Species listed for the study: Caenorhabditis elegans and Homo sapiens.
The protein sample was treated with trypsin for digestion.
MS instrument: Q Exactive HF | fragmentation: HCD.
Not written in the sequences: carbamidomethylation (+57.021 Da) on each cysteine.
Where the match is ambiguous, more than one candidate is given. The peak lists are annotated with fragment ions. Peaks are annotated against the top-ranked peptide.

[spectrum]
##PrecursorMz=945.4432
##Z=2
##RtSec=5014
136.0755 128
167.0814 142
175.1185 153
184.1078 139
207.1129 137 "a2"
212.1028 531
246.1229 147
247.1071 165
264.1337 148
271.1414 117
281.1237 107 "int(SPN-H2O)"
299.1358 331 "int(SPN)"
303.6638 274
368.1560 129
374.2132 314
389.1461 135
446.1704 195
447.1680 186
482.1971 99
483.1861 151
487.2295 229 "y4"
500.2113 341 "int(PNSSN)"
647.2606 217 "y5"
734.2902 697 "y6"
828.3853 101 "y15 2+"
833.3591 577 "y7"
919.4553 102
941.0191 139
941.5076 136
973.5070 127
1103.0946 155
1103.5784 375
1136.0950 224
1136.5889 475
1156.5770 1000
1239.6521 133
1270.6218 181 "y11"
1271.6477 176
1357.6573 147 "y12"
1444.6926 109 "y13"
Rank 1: FSPNSSNPIIVSCGWD[Dehydrated]K, 0.85 / something else, 0.15
Error: -3.1 ppm | Share of listed intensity explained: 34% | Backbone bonds with an ion: 8 of 16 | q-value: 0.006 | Source protein: Small ribosomal subunit protein RACK1 (RACK1, P63244) | Location: 156-172 | Organism: Homo sapiens | Residues the ladder does not order: F1-S2, P3-N4, N7-I10, G14-K17